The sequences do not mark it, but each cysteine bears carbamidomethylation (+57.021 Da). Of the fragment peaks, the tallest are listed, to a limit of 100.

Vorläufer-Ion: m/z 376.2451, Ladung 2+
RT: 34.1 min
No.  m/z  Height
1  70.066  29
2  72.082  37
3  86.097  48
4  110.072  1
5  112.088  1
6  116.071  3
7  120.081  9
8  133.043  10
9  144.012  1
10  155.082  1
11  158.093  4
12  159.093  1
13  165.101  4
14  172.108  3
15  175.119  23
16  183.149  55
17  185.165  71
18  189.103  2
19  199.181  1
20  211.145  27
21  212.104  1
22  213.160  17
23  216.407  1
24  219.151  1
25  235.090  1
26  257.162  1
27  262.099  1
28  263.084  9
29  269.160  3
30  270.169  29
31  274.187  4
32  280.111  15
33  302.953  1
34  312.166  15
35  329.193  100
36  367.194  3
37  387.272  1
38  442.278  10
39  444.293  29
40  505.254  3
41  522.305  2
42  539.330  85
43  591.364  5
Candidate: VLPLPGR [high]
PTMs: none; Formula: C35H62N10O8; Theoretical neutral mass: 750.4752 Da; Error: +0.6 ppm; Bond coverage: 4 of 6; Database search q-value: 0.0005; Species: Frankia alni; Order not shown by the fragments: V1-L2, P5-G6
Peak labels: 70.066 imm. P; 72.082 imm. V; 86.097 imm. L/I; 112.088 imm. R-NH3; 155.082 internal-PG; 158.093 y1-NH3+; 175.119 y1+; 183.149 internal-LP-CO; 185.165 a2+; 211.145 internal-LP; 213.160 b2+; 270.169 y5++; 312.166 y3-NH3+; 329.193 y3+; 442.278 y4+; 522.305 y5-NH3+; 539.330 y5+

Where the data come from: Source species: Frankia alni ACN14a. Recorded for this sample: strain: ACN14a. Enzyme: trypsin. Mass spectrometer: Q Exactive.